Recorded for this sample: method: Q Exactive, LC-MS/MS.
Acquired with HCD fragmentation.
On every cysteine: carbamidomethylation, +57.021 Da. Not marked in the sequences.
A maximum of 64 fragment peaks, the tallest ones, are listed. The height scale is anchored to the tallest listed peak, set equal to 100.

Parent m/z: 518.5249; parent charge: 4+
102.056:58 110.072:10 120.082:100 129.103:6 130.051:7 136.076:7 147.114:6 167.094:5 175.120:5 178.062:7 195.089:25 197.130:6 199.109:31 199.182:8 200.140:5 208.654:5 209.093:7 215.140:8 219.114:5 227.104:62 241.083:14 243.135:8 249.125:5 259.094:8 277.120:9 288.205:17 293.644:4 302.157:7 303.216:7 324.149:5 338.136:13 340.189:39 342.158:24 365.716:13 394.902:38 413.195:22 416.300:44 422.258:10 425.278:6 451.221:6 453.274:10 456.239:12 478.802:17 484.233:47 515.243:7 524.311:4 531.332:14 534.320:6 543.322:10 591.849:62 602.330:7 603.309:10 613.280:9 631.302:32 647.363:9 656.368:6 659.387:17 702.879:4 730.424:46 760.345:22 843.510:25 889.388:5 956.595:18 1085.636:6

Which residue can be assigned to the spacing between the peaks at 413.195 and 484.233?
Delta = 71.038; match: alanine (A) (residue mass 71.037).

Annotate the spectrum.
147.11 y1, 303.22 y2, 416.30 y3, 208.65 y3++, 531.33 y4, 659.39 y5, 730.42 y6, 365.72 y6++, 843.51 y7, 422.26 y7++, 956.60 y8, 478.80 y8++, 1085.64 y9, 543.32 y9++, 591.85 y10++, 394.90 y10+++, 656.37 y11++, 195.09 b2, 342.16 b3, 413.20 b4, 484.23 b5, 631.30 b6, 760.35 b7, 889.39 b8, 129.10 y1-H2O, 200.14 y3-NH3++, 534.32 y9-H2O++, 647.36 y11-H2O++, 324.15 b3-H2O, 167.09 a2, 456.24 a5, 603.31 a6, 199.11 EP-CO internal, 209.09 EP-H2O internal, 215.14 EL-CO internal, 219.11 FA internal, 227.10 EP internal, 241.08 EE-H2O internal, 243.14 EL internal, 249.13 FE-CO internal, 259.09 EE internal, 277.12 FE internal, 340.19 PEL internal, 453.27 PELL internal, 524.31 PELLA internal, 102.06 immonium E, 110.07 immonium H, 120.08 immonium F

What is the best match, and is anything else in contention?
GHFAAFEEPELLAQDIRK - 99%

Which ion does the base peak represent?
The peak at m/z 120.082 is assigned to immonium F, which represents the immonium ion of phenylalanine.

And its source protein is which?
Epoxide hydrolase 1 (EPHX1, P07099), residues 430 to 447.